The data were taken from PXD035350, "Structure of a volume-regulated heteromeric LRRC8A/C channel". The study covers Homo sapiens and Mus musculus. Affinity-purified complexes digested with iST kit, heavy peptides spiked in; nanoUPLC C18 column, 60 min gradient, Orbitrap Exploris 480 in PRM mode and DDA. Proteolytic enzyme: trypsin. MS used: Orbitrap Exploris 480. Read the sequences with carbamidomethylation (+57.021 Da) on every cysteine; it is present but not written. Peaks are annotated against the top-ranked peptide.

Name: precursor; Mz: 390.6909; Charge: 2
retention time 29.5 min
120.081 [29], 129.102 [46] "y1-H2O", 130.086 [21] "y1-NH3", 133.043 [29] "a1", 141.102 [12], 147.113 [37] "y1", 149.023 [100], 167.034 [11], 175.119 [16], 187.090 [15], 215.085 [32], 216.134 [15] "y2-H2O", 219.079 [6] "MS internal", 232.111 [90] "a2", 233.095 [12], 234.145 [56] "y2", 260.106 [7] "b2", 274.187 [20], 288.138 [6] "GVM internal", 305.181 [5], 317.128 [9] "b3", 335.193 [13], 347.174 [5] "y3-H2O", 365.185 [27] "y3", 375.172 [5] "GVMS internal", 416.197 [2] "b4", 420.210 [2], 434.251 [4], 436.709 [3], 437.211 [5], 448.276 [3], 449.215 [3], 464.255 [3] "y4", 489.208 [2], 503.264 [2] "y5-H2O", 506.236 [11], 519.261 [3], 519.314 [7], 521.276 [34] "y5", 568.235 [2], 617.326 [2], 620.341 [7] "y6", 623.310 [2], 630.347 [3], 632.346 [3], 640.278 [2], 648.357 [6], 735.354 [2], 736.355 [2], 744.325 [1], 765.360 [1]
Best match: CVGVMSK (0.99)
Calculated mass: 779.3670 Da; Error: +0.3 ppm; Bonds covered: 6 of 6; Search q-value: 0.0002; Species: Homo sapiens; Neutral mass: 779.367 Da; Order not fixed by the main ion series: none